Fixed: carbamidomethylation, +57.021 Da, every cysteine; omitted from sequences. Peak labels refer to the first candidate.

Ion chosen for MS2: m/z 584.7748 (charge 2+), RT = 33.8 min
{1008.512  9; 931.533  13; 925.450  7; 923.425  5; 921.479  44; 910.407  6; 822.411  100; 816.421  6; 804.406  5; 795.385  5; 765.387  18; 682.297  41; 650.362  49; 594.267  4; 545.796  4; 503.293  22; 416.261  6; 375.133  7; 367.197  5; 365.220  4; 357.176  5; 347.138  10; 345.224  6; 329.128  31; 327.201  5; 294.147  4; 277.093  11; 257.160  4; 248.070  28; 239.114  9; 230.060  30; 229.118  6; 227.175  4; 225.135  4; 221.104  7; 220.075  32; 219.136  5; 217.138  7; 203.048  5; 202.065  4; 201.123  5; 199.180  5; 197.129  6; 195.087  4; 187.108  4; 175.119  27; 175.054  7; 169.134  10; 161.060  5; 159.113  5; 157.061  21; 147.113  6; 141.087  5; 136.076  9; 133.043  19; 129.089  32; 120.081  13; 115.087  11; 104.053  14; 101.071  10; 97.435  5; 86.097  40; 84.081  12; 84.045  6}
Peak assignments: 175.119 y(1)+, 345.224 y(3)+, 416.261 y(4)+, 503.293 y(5)+, 650.362 y(6)+, 765.387 y(7)+, 822.411 y(8)+, 921.479 y(9)+, 1008.512 y(10)+, 248.070 b(2)+, 347.138 b(3)+, 257.160 y(2)-NH3+, 804.406 y(8)-H2O+, 230.060 b(2)-H2O+, 329.128 b(3)-H2O+, 133.043 a(1)+, 220.075 a(2)+, 159.113 internal SV-CO, 187.108 internal SV, 120.081 F immonium
Potential peptides:
1) CSVGDFSAAVR (prob. 99%)
Modified residues: only the fixed ones
Theoretical neutral mass: 1167.5343 Da
Precursor mass error: +0.7 ppm
Share of listed intensity explained: 54%
Observed mass: 1167.535 Da
Likely also present: AGMDLPYSCR/2 at m/z 585.26, with 375.133 b(4)+, 682.297 y(5)+, 795.385 y(6)+, 910.407 y(7)+

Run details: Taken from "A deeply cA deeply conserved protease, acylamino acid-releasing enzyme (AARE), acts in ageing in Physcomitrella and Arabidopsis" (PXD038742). Conditions of this sample: organism: Physcomitrella patens. Proteins were digested with trypsin. The mass spectrometer used for acquisition was Q Exactive.